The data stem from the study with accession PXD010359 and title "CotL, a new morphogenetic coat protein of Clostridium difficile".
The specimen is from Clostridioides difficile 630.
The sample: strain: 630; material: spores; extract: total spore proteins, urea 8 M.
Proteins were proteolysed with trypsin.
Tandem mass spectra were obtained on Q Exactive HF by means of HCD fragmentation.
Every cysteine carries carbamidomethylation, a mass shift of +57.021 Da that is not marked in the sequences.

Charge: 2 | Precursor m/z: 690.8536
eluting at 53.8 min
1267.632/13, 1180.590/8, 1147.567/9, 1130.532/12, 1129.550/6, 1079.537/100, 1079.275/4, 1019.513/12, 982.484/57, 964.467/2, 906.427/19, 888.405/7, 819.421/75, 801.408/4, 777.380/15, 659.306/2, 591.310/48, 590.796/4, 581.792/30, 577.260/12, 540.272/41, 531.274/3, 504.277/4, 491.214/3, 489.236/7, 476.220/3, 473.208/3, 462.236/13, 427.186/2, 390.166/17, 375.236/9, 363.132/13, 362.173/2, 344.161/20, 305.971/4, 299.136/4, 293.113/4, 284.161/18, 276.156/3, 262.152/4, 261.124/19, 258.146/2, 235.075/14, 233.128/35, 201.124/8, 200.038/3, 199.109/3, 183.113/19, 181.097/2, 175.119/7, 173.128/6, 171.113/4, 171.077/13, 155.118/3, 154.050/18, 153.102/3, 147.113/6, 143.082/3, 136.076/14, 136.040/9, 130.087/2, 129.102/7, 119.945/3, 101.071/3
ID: ISTPYEVSEISR - almost certain
PTMs: none; Calculated monoisotopic mass: 1379.6933 Da; Error: -0.4 ppm; Explained intensity: 70%; Protein match: Pyridoxal phosphate-dependent transferase (CD630_25020, Q182I8); Position in protein: 250-261; Species: Clostridioides difficile; Measured neutral mass: 1379.693 Da; Residues the ladder does not order: I1-S2, E6-V7
Identified fragments:
136.076 imm Y
171.113 int. TP-CO
173.128 a2
175.119 y1
181.097 int. TP-H2O
183.113 b2-H2O
199.109 int. TP
201.124 b2
233.128 int. PY-CO
261.124 int. PY
262.152 y2
284.161 b3-H2O
293.113 int. YE
344.161 int. TPY-H2O
362.173 int. TPY
375.236 y3
390.166 int. PYE
489.236 int. PYEV
491.214 int. TPYE
504.277 y4
540.272 y9^2
581.792 y10-H2O^2
590.796 y10^2
591.310 y5
801.408 y7-H2O
819.421 y7
964.467 y8-H2O
982.484 y8
1079.537 y9
1180.590 y10
Probably co-isolated: SM(+15.99)QLESIDWEK [z=2] - y1 147.113, b2 235.075, y2 276.156, b3 363.132, y3 462.236, b4 476.220, y4 577.260, y6 777.380, y7 906.427, y9 1147.567